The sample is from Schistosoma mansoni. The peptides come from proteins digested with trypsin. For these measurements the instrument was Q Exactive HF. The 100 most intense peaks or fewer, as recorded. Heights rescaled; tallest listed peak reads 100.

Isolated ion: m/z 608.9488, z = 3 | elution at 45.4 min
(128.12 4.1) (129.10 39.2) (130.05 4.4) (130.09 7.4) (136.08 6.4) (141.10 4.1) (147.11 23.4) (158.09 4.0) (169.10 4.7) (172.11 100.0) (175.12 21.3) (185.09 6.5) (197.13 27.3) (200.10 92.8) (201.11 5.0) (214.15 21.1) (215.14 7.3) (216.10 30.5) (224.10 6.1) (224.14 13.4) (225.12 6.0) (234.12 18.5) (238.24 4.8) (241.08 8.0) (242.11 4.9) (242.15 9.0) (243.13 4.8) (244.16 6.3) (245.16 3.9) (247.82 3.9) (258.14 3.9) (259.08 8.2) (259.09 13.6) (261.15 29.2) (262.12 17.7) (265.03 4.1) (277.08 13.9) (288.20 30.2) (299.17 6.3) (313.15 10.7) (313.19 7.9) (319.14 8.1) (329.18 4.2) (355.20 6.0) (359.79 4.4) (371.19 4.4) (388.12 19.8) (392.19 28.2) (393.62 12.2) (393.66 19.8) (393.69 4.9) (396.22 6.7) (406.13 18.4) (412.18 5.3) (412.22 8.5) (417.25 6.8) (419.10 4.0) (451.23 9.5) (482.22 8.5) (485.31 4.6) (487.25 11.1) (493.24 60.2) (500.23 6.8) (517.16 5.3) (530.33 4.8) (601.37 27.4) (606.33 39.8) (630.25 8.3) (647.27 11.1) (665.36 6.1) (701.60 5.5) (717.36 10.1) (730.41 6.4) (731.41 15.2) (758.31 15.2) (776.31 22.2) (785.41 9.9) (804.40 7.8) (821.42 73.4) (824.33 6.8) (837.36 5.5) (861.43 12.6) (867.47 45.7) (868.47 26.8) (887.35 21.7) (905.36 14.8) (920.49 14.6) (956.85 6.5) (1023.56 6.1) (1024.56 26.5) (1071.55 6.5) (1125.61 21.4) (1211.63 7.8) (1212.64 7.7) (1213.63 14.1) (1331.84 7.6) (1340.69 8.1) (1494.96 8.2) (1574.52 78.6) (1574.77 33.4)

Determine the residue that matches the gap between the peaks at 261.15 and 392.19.
A residue mass of 131.04, that of methionine (M), matches the observed gap of 131.04.

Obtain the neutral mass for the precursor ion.
1823.825 Da = 3 × (m/z − 1.00728).

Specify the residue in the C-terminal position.
The residue is lysine (K).

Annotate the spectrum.
y1+ +K (147.11), y2+ +N (261.15), y3+ +M (392.19), y4+ +T (493.24), y5+ +I (606.33), y7+ +SQ (821.42), y8+ +V (920.49), b2+ +QL (242.15), b3+ +E (371.19), b4+ +E (500.23), b5+ +M[+15.9949] (647.27), b6+ +E (776.31), b7+ +E (905.36), y1-H2O+ (129.10), y1-NH3+ (130.09), y6-NH3+ (717.36), y7-NH3+ (804.40), b2-H2O+ (224.14), b2-NH3+ (225.12), b4-H2O+ (482.22), b5-NH3+ (630.25), b6-H2O+ (758.31), b7-H2O+ (887.35), a2+ (214.15), internal SQI (329.18), internal EEM[+15.9949]-H2O (388.12), internal EEM[+15.9949] (406.13)

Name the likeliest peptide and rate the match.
{"QLEEM[+15.9949]EEVSQITMNK": 0.99}

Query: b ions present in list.
b2, b3, b4, b5, b6 and b7.

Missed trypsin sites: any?
Zero.

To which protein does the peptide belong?
Paramyosin (P06198), residues 798 to 812 (not unique: other genes encoding it, 1).